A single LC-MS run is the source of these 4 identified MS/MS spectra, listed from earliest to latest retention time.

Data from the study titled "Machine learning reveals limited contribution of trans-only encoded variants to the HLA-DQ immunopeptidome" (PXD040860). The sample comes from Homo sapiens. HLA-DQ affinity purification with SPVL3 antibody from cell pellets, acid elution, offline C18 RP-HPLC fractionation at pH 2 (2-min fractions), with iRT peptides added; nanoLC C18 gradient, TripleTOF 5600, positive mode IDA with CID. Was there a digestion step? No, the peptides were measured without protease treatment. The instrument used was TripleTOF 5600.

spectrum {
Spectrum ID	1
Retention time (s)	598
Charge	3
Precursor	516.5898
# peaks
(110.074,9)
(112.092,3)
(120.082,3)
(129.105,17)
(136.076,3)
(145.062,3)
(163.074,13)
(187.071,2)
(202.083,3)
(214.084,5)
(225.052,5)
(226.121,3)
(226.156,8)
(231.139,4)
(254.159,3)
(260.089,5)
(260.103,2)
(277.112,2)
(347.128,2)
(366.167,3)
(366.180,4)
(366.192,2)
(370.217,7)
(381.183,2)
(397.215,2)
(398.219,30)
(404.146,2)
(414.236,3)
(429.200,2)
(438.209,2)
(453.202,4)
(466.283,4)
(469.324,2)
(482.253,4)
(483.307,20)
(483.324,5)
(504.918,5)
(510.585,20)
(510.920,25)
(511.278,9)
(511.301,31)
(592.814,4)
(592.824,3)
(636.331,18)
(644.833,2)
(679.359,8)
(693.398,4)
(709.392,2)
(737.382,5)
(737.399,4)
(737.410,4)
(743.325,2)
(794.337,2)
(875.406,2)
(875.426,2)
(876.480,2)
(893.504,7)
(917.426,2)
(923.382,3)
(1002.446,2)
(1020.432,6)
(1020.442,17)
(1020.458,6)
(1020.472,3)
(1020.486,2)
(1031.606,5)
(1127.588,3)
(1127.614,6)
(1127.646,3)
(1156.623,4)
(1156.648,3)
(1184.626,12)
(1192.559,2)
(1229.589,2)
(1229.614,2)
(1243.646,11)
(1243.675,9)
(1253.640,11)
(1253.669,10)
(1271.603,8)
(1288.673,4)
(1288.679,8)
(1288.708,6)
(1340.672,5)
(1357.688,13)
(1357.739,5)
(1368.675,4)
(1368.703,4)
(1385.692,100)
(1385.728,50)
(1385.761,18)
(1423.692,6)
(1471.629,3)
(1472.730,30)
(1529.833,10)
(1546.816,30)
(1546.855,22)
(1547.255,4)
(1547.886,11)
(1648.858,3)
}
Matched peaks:
* 1385.69 = b13
* 511.30 = b5
* 1472.73 = b14
* 398.22 = b4
* 510.92 = p-NH3³⁺
* 483.31 = a5
* 510.59 = p-H2O³⁺
* 636.33 = b12²⁺
* 1020.44 = y10-NH3
* 1357.69 = a13
* 163.07 = y2
* 1184.63 = b11
* 1253.64 = b12-H2O
* 893.50 = b8
* 370.22 = a4
* 260.09 = y3-NH3
* 592.81 = b11²⁺
* 1368.68 = b13-NH3
* 1156.62 = a11
* 737.40 = b7
* 1127.59 = b10
* 202.08 = int(SN)
* 145.06 = y2-H2O
* 120.08 = F immonium
* 923.38 = y9-NH3
* 254.16 = b2
* 347.13 = y4-NH3
* 794.34 = y8-NH3
* 876.48 = b8-NH3
* 404.15 = y5-NH3
* 381.18 = b4-NH3
* 277.11 = y3
* 397.22 = int(GIPE)
* 709.39 = a7
Match: RPSGIPERFSGSNSG
Confidence: 0.98
Lower-ranked matches: nothing close
Formula: C64H102N22O23 | Matched intensity: 50% | Order not shown by the fragments: R1-P2, S3-G4, P6-E7, F9-S10

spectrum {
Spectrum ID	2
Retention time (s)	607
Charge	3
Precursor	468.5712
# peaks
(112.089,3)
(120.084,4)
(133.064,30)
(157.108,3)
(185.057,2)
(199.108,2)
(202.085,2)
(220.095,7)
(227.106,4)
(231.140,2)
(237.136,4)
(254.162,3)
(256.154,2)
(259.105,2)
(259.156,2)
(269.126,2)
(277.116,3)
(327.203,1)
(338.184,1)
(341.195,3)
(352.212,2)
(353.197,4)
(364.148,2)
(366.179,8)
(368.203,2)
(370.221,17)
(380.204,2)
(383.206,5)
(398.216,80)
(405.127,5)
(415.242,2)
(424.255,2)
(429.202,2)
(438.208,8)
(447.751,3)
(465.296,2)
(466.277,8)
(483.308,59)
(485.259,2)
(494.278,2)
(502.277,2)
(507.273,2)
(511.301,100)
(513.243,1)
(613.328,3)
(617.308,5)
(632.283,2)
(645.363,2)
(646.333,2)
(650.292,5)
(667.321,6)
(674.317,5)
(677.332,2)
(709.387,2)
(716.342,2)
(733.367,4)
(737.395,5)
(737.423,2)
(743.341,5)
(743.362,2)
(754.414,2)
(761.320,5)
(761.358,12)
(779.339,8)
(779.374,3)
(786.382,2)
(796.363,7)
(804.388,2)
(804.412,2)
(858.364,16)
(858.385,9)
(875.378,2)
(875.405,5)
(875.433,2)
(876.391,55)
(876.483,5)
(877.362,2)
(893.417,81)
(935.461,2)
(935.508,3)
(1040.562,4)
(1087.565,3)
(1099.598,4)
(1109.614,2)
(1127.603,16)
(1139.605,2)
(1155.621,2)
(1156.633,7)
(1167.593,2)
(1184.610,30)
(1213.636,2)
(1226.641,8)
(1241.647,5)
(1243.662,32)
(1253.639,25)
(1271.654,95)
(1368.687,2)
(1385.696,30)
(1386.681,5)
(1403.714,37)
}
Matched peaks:
* 511.30 = b5
* 1271.65 = b12
* 893.42 = y8
* 398.22 = b4
* 483.31 = a5
* 876.39 = y8-NH3
* 1403.71 = p
* 1243.66 = a12
* 133.06 = y1
* 1253.64 = b12-H2O
* 370.22 = a4
* 1127.60 = b10
* 438.21 = y8-H2O²⁺
* 779.34 = y7-NH3
* 220.10 = y2
* 796.36 = y7
* 667.32 = y6
* 875.41 = y8-H2O
* 650.29 = y6-NH3
* 383.21 = int(PER)
* 737.40 = b7
* 617.31 = int(PERFS)
* 1040.56 = b9
* 237.14 = b2-NH3
* 227.11 = int(PE)
* 1099.60 = a10
* 277.12 = y3
* 112.09 = R-NH3 immonium
* 341.20 = b3
* 254.16 = b2
* 494.28 = b5-NH3
* 199.11 = int(PE-CO)
* 259.11 = y3-H2O
* 380.20 = b4-H2O
* 256.15 = b5²⁺
* 202.09 = y2-H2O
* 1167.59 = b11-NH3
* 364.15 = y4
Match: RPSGIPERFSGSN
Confidence: 0.99
Lower-ranked matches: nothing close
Formula: C59H94N20O20 | Matched intensity: 74% | Order not shown by the fragments: R1-P2, R8-F9

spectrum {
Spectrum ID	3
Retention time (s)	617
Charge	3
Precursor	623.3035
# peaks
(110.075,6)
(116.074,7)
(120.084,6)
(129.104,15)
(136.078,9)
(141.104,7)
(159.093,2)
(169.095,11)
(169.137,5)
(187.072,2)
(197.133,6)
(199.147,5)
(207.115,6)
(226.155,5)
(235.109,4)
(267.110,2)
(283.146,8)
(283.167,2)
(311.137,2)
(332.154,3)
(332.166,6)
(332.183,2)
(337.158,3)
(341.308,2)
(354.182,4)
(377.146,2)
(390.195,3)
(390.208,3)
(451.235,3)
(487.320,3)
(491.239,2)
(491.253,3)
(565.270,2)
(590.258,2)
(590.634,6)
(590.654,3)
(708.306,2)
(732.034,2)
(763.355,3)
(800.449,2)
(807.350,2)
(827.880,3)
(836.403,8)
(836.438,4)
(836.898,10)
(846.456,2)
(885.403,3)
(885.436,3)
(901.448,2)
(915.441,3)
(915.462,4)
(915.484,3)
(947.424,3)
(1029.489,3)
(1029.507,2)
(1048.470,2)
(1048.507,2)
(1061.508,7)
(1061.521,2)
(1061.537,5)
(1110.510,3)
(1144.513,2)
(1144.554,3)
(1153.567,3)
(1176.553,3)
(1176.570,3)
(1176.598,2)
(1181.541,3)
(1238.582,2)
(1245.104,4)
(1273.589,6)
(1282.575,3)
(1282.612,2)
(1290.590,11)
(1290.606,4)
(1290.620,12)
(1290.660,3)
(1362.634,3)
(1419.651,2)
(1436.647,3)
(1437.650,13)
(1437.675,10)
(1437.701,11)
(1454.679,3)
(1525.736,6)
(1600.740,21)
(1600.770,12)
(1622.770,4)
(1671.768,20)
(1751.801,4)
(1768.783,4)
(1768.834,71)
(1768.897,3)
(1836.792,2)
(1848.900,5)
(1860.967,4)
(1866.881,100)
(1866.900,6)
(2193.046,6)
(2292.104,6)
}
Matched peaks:
* 1768.83 = y16
* 1600.74 = y14
* 1671.77 = y15
* 1437.68 = y13
* 836.90 = y15²⁺ 13C
* 136.08 = Y immonium
* 836.40 = y15²⁺
* 197.13 = b2
* 332.17 = int(PAY)
* 1273.59 = y12-NH3
* 1061.54 = y10
* 169.14 = a2
* 1290.61 = y12
* 1751.80 = y16-NH3
* 390.20 = y4
* 491.25 = y5
* 1176.55 = y11
* 337.16 = y7-NH3²⁺
* 827.88 = y15-NH3²⁺
* 708.31 = int(PAYFND)
* 846.46 = y8
* 1419.65 = y13-H2O
* 807.35 = b7
* 377.15 = int(FND)
Match: VPAYFNDSQRQATKDAG
Confidence: 0.99
Lower-ranked matches: nothing close
Formula: C80H122N24O28 | Matched intensity: 33% | Order not shown by the fragments: S8-Q9, R10-A12, K14-G17

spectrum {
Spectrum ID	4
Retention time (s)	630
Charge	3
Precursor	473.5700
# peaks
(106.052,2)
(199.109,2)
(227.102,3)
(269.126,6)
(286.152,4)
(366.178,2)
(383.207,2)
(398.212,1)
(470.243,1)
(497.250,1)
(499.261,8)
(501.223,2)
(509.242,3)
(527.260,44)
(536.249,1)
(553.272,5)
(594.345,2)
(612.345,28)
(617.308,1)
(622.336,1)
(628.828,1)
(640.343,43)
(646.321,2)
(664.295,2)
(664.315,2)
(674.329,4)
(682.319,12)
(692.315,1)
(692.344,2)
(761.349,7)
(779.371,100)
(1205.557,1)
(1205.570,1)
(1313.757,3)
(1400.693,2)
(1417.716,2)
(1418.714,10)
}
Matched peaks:
* 779.37 = y7
* 527.26 = b5
* 640.34 = b6
* 612.35 = a6
* 682.32 = y6
* 1418.71 = p
* 499.26 = a5
* 761.35 = y7-H2O
* 269.13 = b2-NH3
* 553.27 = y5
* 286.15 = b2
* 674.33 = int(PERFSG)
* 509.24 = b5-H2O
* 227.10 = int(PE)
* 366.18 = b3-NH3
* 383.21 = b3
* 106.05 = y1
* 664.32 = y6-H2O
* 199.11 = int(PE-CO)
* 622.34 = b6-H2O
* 628.83 = b11²⁺
* 617.31 = int(PERFS)
* 470.24 = b4
* 536.25 = y5-NH3
* 398.21 = int(RPSG)
Match: ERPSGIPERFSGS
Confidence: 0.99
Lower-ranked matches: nothing close
Formula: C60H95N19O21 | Matched intensity: 93% | Order not shown by the fragments: E1-R2, R9-S11